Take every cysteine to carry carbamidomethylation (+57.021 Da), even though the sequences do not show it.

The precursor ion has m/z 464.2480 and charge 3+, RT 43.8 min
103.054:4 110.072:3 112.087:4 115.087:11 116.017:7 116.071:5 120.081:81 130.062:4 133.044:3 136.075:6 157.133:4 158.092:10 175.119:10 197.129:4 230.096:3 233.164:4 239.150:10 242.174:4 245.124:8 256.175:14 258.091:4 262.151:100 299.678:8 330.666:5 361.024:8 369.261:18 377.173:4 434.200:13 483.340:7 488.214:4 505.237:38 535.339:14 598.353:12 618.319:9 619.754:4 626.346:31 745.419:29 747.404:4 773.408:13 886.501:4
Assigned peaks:
y1 +R	175.119
y2 +S	262.151
y3 +D	377.173
y4 +G	434.200
y5 +A	505.237
y6 +L	618.319
b2 +VR	256.175
b3 +I	369.261
b5 +PC	626.346
b6 +F	773.408
b7 +L	886.501
y1-NH3	158.092
y2-NH3	245.124
y5-NH3	488.214
b2-NH3	239.150
b2-NH3++	120.081
a5	598.353
a6	745.419
internal PC-CO	230.096
internal PC	258.091
imm R-NH3	112.087
imm C(cam)	133.044
Putative peptide: VRIPCFLAGDSR
Probability: 0.99
Modifications: only the fixed ones
Mass error: +2.5 ppm
Matched intensity: 80%
Cleavages seen: 9 of 11
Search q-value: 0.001
Precursor neutral mass: 1389.722 Da
Stretches of unproven order: V1-R2, P4-C5

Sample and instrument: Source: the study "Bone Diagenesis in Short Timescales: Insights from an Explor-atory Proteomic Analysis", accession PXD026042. Taxonomy: Rattus rattus. Recorded for this sample: material: limb bone; extract: acid-insoluble guanidine hydrochloride extract. Digestion was done with trypsin. Instrument = Q Exactive HF.